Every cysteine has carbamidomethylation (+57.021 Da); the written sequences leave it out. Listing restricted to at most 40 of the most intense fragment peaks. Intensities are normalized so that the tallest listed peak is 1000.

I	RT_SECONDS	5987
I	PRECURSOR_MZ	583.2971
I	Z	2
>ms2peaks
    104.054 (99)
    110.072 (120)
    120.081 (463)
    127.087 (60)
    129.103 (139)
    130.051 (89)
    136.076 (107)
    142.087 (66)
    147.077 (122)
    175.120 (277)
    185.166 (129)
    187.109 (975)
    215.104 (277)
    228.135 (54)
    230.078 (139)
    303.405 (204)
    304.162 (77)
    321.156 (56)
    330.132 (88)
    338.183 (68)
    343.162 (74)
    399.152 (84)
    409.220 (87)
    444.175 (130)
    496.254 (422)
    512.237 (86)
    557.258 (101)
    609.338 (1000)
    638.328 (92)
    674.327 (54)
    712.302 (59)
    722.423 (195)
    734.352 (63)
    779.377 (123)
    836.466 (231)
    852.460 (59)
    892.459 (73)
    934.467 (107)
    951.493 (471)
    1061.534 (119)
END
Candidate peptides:
1) DVDNIISAYR (confidence 0.99)
Modifications: none
Molecular formula: C50H80N14O18
Cleavages seen: 8 of 9
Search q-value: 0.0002
Peaks accounted for:
y1 +R 175.120
y2 +Y 338.183
y3 +A 409.220
y4 +S 496.254
y5 +I 609.338
y6 +I 722.423
y7 +N 836.466
y8 +D 951.493
b2 +DV 215.104
b3 +D 330.132
b4 +N 444.175
b5 +I 557.258
y2-17 321.156
y8-17 934.467
a2 187.109
NI internal 228.135
DN internal 230.078
DNI internal 343.162
immonium Y 136.076

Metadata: The origin of the sample is Drosophila melanogaster. Enzyme: trypsin. The experiment used HCD for fragmentation.